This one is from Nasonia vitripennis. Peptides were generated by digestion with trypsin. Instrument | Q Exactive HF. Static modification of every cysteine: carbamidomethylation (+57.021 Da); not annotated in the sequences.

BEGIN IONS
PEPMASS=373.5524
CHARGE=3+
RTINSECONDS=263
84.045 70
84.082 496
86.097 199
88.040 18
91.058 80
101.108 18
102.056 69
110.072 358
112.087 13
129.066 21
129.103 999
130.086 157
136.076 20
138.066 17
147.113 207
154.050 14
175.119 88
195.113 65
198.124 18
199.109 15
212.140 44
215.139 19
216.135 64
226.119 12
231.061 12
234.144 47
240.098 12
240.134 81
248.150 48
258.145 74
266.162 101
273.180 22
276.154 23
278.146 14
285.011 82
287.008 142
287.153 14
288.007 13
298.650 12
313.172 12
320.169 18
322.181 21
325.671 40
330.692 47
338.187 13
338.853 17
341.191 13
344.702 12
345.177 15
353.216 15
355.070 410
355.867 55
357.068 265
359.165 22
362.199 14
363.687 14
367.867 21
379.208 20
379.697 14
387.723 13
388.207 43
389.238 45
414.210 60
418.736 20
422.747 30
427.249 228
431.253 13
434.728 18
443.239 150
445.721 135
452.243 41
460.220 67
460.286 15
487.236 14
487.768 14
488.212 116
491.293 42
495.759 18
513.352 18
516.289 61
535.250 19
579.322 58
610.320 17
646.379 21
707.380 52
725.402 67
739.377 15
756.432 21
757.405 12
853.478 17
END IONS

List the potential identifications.
1. HKPPRVEQK | 0.99

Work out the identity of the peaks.
immonium E-H2O = 84.045, immonium K-NH3 = 84.082, immonium K = 101.108, immonium E = 102.056, immonium H = 110.072, immonium R-NH3 = 112.087, y1-H2O = 129.103, y1-NH3 = 130.086, y1 = 147.113, b2-H2O = 248.150, y2-NH3 = 258.145, b2 = 266.162, y7-NH3^2+ = 418.736, b7^2+ = 422.747, y7^2+ = 427.249, b4-NH3 = 443.239, y8^2+ = 491.293, internal PPRVE = 579.322, internal PPRVEQ = 707.380, y6 = 756.432, y7 = 853.478